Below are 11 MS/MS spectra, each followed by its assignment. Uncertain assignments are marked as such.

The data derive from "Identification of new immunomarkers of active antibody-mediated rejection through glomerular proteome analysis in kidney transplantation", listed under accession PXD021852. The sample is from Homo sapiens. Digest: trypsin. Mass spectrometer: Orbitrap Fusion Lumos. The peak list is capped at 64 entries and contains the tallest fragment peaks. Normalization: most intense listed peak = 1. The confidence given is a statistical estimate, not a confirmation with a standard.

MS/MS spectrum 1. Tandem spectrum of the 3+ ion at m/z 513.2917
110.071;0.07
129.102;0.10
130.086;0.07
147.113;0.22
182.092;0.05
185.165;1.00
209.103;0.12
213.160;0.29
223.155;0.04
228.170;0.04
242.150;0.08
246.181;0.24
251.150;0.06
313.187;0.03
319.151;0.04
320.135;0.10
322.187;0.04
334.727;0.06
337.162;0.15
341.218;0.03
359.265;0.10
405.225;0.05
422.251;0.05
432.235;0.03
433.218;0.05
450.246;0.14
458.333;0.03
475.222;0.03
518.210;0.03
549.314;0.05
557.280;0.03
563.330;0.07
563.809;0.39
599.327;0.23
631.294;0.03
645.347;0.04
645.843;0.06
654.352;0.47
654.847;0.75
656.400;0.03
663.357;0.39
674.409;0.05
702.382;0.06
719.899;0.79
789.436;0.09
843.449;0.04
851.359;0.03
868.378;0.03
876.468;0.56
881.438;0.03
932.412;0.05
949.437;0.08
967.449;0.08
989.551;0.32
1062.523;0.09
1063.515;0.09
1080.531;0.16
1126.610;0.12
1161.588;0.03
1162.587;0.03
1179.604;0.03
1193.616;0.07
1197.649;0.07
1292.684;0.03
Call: VLQAHISDTS(fo)VIVK
Probability correct: 0.60
Close rivals: VLQAHISDT(fo)SVIVK, probability 0.30
Same sequence; the site is what is uncertain.
Fragment annotation (best match):
- imm. H, 110.071
- y1-H2O, 129.102
- y1-NH3, 130.086
- y1, 147.113
- a2, 185.165
- internal-AH, 209.103
- b2, 213.160
- internal-HI-CO, 223.155
- y2-H2O, 228.170
- internal-LQ, 242.150
- y2, 246.181
- internal-HI, 251.150
- internal-LQA, 313.187
- internal-AHI, 322.187
- internal-QAH, 337.162
- b3, 341.218
- y3, 359.265
- internal-LQAH, 450.246
- y4, 458.333
- b5, 549.314
- y10(2+), 563.809
- y11(2+), 599.327
- y12-H2O(2+), 654.352
- y12-NH3(2+), 654.847
- y6-H2O, 656.400
- y12(2+), 663.357
- y6, 674.409
- y13(2+), 719.899
- y7, 789.436
- y8, 876.468
- y9, 989.551
- b10-H2O, 1062.523
- b10-NH3, 1063.515
- b10, 1080.531
- y10, 1126.610
- b11-H2O, 1161.588
- b11-H2O isotope, 1162.587
- b11, 1179.604
- y11, 1197.649
- b12, 1292.684

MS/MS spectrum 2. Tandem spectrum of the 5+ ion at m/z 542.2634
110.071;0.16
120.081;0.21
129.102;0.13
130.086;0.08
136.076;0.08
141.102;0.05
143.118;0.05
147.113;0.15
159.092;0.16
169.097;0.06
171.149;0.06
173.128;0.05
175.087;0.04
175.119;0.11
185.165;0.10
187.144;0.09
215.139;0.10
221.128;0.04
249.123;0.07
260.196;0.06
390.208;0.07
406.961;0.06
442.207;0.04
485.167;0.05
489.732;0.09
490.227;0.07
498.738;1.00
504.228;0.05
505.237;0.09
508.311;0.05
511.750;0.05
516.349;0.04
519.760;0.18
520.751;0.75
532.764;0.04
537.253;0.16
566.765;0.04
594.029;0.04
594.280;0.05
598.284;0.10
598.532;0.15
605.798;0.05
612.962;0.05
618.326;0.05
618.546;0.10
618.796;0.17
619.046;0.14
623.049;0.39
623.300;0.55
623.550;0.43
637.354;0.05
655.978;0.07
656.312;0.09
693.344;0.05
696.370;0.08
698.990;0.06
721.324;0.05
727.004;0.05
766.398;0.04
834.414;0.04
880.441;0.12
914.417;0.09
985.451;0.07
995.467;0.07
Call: (cam)-LVRPEVDVMC(cam)TAFHDNEETFLK
Probability correct: 0.15
Close rivals: LVRPEVDVM(cam)C(cam)TAFHDNEETFLK, probability 0.10
Same sequence; the site is what is uncertain.
Fragment annotation (best match):
- imm. H, 110.071
- imm. F, 120.081
- y1-H2O, 129.102
- y1-NH3, 130.086
- a1, 143.118
- y1, 147.113
- y2, 260.196
- y4, 508.311
- y9(2+), 566.765
- y5, 637.354
- y6, 766.398
- y7, 880.441
- y8, 995.467

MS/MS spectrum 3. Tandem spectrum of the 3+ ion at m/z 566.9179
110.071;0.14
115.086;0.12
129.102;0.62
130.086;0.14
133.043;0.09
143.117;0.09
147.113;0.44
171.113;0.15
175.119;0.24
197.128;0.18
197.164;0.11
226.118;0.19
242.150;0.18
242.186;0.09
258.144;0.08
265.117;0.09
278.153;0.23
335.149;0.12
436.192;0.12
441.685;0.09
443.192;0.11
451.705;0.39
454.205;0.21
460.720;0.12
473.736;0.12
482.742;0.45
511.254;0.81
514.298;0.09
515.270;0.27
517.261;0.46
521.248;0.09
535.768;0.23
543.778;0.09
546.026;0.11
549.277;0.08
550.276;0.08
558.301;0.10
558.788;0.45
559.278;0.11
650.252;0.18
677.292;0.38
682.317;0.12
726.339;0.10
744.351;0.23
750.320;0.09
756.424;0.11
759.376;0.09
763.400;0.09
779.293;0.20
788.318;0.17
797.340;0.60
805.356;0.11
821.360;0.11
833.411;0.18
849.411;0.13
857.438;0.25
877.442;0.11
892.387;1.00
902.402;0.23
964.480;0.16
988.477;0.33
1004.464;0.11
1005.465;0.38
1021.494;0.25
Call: HSQTIDDPQC(cam)PSGT(fo)K
Probability correct: 0.55
Close rivals: HSQTIDDPQC(cam)PS(fo)GTK, probability 0.35
Same sequence; the site is what is uncertain.
Fragment annotation (best match):
- imm. H, 110.071
- y1-H2O, 129.102
- y1-NH3, 130.086
- imm. C(cam), 133.043
- y1, 147.113
- y2-H2O, 258.144
- b3-H2O, 335.149
- b4-H2O, 436.192
- y8-NH3(2+), 443.192
- y8(2+), 451.705
- b4, 454.205
- y5, 517.261
- b5-H2O, 549.277
- y6, 677.292
- b6, 682.317
- y7-NH3, 788.318
- b7, 797.340
- y7, 805.356
- y8, 902.402

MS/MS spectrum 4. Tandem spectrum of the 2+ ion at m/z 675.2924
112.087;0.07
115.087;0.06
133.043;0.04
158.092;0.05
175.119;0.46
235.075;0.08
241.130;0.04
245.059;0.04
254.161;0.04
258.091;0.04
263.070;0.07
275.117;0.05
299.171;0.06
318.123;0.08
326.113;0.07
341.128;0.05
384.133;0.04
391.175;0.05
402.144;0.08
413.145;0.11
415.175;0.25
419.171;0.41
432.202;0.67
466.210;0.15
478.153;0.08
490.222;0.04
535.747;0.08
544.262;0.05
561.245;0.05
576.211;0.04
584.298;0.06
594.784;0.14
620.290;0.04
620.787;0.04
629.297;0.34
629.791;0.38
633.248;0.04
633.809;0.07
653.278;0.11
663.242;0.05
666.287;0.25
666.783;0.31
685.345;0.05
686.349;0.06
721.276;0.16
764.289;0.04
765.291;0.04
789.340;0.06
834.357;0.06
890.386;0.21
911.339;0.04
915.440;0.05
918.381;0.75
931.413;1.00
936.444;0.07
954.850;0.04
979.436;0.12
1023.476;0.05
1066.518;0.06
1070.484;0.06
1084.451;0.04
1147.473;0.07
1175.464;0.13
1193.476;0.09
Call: no peptide assigned

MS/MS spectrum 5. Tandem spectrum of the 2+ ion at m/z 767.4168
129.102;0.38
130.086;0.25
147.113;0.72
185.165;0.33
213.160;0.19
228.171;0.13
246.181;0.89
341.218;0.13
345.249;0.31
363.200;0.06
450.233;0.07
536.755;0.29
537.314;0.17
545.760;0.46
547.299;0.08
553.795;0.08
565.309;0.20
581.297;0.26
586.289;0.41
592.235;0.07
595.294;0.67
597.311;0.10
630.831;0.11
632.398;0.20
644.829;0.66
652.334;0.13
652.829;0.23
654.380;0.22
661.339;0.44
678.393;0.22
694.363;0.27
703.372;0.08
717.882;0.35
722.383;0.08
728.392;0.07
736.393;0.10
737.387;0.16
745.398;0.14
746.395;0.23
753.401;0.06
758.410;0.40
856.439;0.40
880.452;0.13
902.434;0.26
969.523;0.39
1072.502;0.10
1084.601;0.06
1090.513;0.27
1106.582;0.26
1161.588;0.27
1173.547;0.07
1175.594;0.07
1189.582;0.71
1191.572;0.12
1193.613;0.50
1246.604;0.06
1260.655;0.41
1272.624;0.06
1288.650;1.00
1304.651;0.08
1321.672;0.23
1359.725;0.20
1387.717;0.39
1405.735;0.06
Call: VLQSHISDTSVVVK and a sodium ion in place of a proton (+21.982 Da), position not fixed by the fragments
Probability correct: 0.90
Close rivals: n/a
Fragment annotation:
- y1-H2O, 129.102
- y1-NH3, 130.086
- y1, 147.113
- a2, 185.165
- b2, 213.160
- y2-H2O, 228.171
- y2, 246.181
- b3, 341.218
- y3, 345.249
- b10-H2O(2+), 536.755
- a5, 537.314
- b10(2+), 545.760
- b5-H2O, 547.299
- y10(2+), 553.795
- b5, 565.309
- b11-H2O(2+), 586.289
- b11(2+), 595.294
- y11(2+), 597.311
- y6, 632.398
- b12(2+), 644.829
- y12-H2O(2+), 652.334
- y12-NH3(2+), 652.829
- y12(2+), 661.339
- b6, 678.393
- b13(2+), 694.363
- y13(2+), 717.882
- prec-H2O(2+), 758.410
- y8, 856.439
- b8, 902.434
- y9, 969.523
- b10-H2O, 1072.502
- b10, 1090.513
- y10, 1106.582
- a11, 1161.588
- y11-H2O, 1175.594
- b11, 1189.582
- y11, 1193.613
- a12, 1260.655
- b12, 1288.650
- y12-NH3, 1304.651
- y12, 1321.672
- a13, 1359.725
- b13, 1387.717

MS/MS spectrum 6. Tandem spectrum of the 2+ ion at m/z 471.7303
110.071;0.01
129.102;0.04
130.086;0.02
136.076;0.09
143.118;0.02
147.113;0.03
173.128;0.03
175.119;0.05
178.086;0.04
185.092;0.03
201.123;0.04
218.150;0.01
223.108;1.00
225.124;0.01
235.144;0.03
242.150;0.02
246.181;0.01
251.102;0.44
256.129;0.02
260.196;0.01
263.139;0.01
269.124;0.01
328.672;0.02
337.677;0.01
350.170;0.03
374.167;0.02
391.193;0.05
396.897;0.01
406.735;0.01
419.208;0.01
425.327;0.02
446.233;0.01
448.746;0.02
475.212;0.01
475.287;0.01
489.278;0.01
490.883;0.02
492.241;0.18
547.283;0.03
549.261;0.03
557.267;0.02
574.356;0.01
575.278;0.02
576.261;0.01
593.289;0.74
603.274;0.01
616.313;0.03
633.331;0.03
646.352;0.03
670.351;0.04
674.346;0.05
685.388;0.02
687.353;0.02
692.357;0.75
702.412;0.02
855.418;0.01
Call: SYVTTS(fo)TR
Probability correct: 0.60
Close rivals: SYVTTST(fo)R, probability 0.30
Same sequence; the site is what is uncertain.
Fragment annotation (best match):
- imm. Y, 136.076
- internal-VT-CO, 173.128
- y1, 175.119
- internal-VT, 201.123
- a2, 223.108
- internal-YV-CO, 235.144
- b2, 251.102
- internal-YV, 263.139
- y6-H2O(2+), 337.677
- b3, 350.170
- y3-NH3, 374.167
- y3, 391.193
- y7-H2O(2+), 419.208
- y4-NH3, 475.212
- y4, 492.241
- y5-H2O, 575.278
- y5-NH3, 576.261
- y5, 593.289
- y6-H2O, 674.346
- y6, 692.357
- y7, 855.418

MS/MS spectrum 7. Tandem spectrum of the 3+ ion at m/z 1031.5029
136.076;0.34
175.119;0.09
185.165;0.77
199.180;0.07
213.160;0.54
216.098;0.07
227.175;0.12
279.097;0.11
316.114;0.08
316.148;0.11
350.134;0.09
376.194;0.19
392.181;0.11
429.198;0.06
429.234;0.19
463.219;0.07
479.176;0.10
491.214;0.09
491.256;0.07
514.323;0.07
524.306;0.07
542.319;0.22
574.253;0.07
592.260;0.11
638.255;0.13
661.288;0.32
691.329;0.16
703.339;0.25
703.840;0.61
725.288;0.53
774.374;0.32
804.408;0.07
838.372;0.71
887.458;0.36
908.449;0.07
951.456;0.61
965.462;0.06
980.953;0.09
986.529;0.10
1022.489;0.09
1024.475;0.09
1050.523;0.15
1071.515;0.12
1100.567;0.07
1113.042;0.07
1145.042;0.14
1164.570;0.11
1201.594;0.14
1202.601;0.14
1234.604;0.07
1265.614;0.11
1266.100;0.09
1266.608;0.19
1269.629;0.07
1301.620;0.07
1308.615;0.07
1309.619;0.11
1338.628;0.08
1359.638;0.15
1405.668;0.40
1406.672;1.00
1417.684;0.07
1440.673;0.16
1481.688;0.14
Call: VLYDAEISQIHQS(fo)VTDTNVILSM(ox)DNSR
Probability correct: 0.80
Close rivals: n/a
Fragment annotation:
- imm. Y, 136.076
- y1, 175.119
- a2, 185.165
- internal-IL-CO, 199.180
- b2, 213.160
- internal-SQ, 216.098
- internal-IL, 227.175
- internal-YD, 279.097
- internal-DAE, 316.114
- internal-S(fo)VT, 316.148
- internal-YDA, 350.134
- y3, 376.194
- internal-LYD, 392.181
- internal-DAEI, 429.198
- internal-LYDA, 463.219
- internal-YDAE, 479.176
- y5, 638.255
- y6-CH4SO, 661.288
- b6, 691.329
- y6, 725.288
- y7-CH4SO, 774.374
- b7, 804.408
- y7, 838.372
- y8-CH4SO, 887.458
- y8, 951.456
- y17(2+), 980.953
- y9-CH4SO, 986.529
- y9, 1050.523
- b19(2+), 1071.515
- y10-CH4SO, 1100.567
- y20-CH4SO(2+), 1113.042
- y20(2+), 1145.042
- y10, 1164.570
- y21(2+), 1201.594
- y11, 1265.614
- y22(2+), 1266.100
- y22(2+) isotope, 1266.608
- y13-CH4SO, 1417.684
- y25(2+), 1440.673
- y13, 1481.688

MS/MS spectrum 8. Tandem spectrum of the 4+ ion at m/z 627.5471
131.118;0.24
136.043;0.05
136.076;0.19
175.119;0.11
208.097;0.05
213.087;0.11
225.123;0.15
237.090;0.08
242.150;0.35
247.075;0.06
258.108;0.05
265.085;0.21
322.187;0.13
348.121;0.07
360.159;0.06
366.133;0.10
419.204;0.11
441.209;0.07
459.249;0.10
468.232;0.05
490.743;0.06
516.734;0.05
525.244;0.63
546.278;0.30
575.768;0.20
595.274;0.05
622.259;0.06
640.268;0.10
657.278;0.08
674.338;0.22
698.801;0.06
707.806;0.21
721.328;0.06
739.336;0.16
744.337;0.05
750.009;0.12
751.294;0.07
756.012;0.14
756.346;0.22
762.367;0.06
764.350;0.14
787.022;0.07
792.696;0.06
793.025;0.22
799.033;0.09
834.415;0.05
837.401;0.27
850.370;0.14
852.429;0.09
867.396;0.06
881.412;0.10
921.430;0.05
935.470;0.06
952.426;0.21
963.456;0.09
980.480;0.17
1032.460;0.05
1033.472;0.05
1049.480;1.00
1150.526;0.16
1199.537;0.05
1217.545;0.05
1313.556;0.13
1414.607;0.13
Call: IQEASHSQVLTM(diox)TPDYQSHFR
Probability correct: 0.90
Close rivals: n/a
Fragment annotation:
- imm. Y, 136.076
- y1, 175.119
- internal-PD, 213.087
- b2-NH3, 225.123
- internal-TM(diox)-CO, 237.090
- b2, 242.150
- internal-TM(diox)-H2O, 247.075
- internal-QE, 258.108
- internal-TM(diox), 265.085
- y2, 322.187
- internal-TM(diox)T-H2O, 348.121
- internal-TM(diox)T, 366.133
- y6(2+), 419.204
- b8(2+), 441.209
- y3, 459.249
- b9(2+), 490.743
- y8-NH3(2+), 516.734
- y8(2+), 525.244
- y4, 546.278
- y9(2+), 575.768
- y10(2+), 657.278
- y5, 674.338
- y11-H2O(2+), 698.801
- y11(2+), 707.806
- y19(3+), 756.012
- y19(3+) isotope, 756.346
- y12(2+), 764.350
- y6, 837.401
- b8, 881.412
- y15(2+), 921.430
- y7, 952.426
- b9-NH3, 963.456
- b9, 980.480
- y8-NH3, 1032.460
- y17(2+), 1033.472
- y8, 1049.480
- y9, 1150.526
- y10, 1313.556
- y11, 1414.607

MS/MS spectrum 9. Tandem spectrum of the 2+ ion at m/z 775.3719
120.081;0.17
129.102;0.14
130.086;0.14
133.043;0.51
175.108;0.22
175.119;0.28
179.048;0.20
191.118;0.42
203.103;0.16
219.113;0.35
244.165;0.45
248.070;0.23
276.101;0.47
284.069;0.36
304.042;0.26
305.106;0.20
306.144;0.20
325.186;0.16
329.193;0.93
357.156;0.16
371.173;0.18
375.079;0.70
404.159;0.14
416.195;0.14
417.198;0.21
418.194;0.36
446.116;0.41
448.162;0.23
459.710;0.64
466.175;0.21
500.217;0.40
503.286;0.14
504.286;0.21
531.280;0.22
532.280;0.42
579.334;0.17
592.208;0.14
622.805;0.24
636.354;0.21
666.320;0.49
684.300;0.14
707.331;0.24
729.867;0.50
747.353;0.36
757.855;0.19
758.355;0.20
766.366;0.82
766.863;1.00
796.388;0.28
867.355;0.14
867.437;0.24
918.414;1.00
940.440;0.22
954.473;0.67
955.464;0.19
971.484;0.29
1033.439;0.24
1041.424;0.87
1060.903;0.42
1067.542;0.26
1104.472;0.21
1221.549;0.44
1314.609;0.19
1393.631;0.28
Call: AFSC(cam)ISAC(cam)GPR(me)PGR
Probability correct: 0.40
Close rivals: n/a
Fragment annotation:
- imm. F, 120.081
- imm. C(cam), 133.043
- y1, 175.119
- a2, 191.118
- b2, 219.113
- b3, 306.144
- y3, 329.193
- b4-H2O, 448.162
- b4, 466.175
- y5-NH3, 579.334
- y11(2+), 622.805
- y6-NH3, 636.354
- y12(2+), 666.320
- prec-H2O(2+), 766.366
- prec-NH3(2+), 766.863
- y7-NH3, 796.388
- y9, 971.484
- y10-NH3, 1067.542
- b11, 1221.549
- y12-NH3, 1314.609

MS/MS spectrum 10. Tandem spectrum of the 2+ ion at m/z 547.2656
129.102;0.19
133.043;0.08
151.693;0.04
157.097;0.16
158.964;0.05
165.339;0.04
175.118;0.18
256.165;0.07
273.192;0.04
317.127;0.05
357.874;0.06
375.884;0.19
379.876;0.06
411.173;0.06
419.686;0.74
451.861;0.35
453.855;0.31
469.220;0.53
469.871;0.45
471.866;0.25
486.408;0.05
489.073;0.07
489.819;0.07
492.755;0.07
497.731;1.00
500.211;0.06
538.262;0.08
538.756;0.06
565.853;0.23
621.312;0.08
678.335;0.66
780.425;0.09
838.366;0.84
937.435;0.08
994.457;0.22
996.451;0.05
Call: VGVC(cam)GGSC(cam)K(me)R
Probability correct: 0.85
Close rivals: n/a
Fragment annotation:
- a2, 129.102
- imm. C(cam), 133.043
- b2, 157.097
- y1, 175.118
- b3, 256.165
- internal-GVC(cam), 317.127
- y7-NH3(2+), 411.173
- y7(2+), 419.686
- y8(2+), 469.220
- y9(2+), 497.731
- prec-H2O(2+), 538.262
- prec-NH3(2+), 538.756
- y5, 621.312
- y6, 678.335
- y7, 838.366
- y8, 937.435
- y9, 994.457

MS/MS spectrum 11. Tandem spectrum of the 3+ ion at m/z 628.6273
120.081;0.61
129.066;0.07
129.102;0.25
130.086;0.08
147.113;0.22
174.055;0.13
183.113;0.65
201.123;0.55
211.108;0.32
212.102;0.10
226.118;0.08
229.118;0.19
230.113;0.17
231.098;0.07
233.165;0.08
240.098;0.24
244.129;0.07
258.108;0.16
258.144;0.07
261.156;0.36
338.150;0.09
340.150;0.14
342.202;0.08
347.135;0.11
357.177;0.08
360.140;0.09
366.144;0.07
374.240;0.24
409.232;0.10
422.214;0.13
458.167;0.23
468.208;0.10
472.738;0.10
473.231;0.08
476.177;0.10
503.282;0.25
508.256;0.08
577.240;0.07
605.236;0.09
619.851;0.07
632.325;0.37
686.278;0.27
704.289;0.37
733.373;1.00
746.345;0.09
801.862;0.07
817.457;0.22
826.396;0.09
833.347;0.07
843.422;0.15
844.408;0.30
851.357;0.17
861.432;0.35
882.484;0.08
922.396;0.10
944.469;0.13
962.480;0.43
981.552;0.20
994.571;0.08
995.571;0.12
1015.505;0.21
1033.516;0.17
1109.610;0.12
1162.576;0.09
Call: EVEQW(diox)FATQTEELNK
Probability correct: 0.90
Close rivals: n/a
Fragment annotation:
- imm. F, 120.081
- y1-H2O, 129.102
- y1-NH3, 130.086
- y1, 147.113
- a2, 201.123
- b2-H2O, 211.108
- internal-TQ-H2O, 212.102
- b2, 229.118
- internal-TQ, 230.113
- internal-TE, 231.098
- internal-EQ-H2O, 240.098
- y2-NH3, 244.129
- internal-EQ, 258.108
- y2, 261.156
- internal-W(diox)F-CO, 338.150
- b3-H2O, 340.150
- internal-QW(diox), 347.135
- internal-VEQ, 357.177
- internal-TEE, 360.140
- internal-W(diox)F, 366.144
- y3, 374.240
- y7-H2O(2+), 422.214
- internal-EQW(diox)-H2O, 458.167
- b4-H2O, 468.208
- y8-H2O(2+), 472.738
- y8-NH3(2+), 473.231
- internal-EQW(diox), 476.177
- y4, 503.282
- y9-H2O(2+), 508.256
- y5, 632.325
- b5-H2O, 686.278
- b5, 704.289
- y6, 733.373
- b6-H2O, 833.347
- y7-H2O, 843.422
- y7-NH3, 844.408
- b6, 851.357
- y7, 861.432
- b7, 922.396
- y8-H2O, 944.469
- y8, 962.480
- y9-H2O, 1015.505
- y9, 1033.516
- y10-H2O, 1162.576